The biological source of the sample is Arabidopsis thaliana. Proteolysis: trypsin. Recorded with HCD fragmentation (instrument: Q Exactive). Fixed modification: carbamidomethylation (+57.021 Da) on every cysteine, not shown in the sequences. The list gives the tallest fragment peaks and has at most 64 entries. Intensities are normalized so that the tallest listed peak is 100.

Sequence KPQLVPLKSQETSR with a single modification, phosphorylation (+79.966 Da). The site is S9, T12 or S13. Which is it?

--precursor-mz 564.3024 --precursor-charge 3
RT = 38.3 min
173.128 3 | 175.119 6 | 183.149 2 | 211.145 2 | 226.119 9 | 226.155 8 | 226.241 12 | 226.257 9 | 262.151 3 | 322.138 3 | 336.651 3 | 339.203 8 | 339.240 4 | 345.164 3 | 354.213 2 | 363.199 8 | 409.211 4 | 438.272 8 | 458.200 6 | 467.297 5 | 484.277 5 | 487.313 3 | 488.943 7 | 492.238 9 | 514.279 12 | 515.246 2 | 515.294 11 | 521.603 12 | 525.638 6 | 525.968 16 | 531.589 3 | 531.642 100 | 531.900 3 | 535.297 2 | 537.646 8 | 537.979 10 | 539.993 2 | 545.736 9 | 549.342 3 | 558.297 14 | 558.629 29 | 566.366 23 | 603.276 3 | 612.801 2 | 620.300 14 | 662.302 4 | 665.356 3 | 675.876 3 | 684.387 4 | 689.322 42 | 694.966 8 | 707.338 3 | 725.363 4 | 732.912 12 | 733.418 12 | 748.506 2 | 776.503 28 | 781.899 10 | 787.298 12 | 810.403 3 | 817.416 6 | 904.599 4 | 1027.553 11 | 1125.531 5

The site is S9: KPQLVPLKS(+79.97)QETSR. y3+ at 363.199, y4+ at 492.238 and y5+ at 620.300 can be matched with the modification on S9, but not with it on T12. The observation of y3+ at 363.199, y4+ at 492.238 and y5+ at 620.300 is consistent with S9 and inconsistent with S13.

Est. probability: 99%
Peaks accounted for: 531.642 [p-H3PO4+++]; 689.322 [y6-H3PO4+]; 558.629 [p-NH3+++]; 776.503 [b7+]; 566.366 [b5+]; 558.297 [p-H2O+++]; 620.300 [y5+]; 787.298 [y6+]; 514.279 [y9-H3PO4++]; 521.603 [y13+++]; 733.418 [y13-H3PO4++ iso1]; 732.912 [y13-H3PO4++]; 1027.553 [y9-H3PO4+]; 781.899 [y13++]; 226.119 [int(PQ)]; 492.238 [y4+]; 363.199 [y3+]; 226.155 [b2+]; 339.203 [int(PQL)]; 438.272 [int(PQLV)]; 458.200 [y7++]; 817.416 [y7-H3PO4+]; 175.119 [y1+]; 1125.531 [y9+]; 467.297 [b4+]; 904.599 [b8+]; 339.240 [int(PLK)]; 684.387 [y12-H3PO4++]; 409.211 [y7-H3PO4++]; 345.164 [y6-H3PO4++]; 262.151 [y2+]; 487.313 [b9-H3PO4++]; 549.342 [b5-NH3+]; 603.276 [y5-NH3+]; 748.506 [a7+]; 211.145 [int(PL)]; 354.213 [b3+]; 612.801 [y10++]; 183.149 [int(PL-CO)]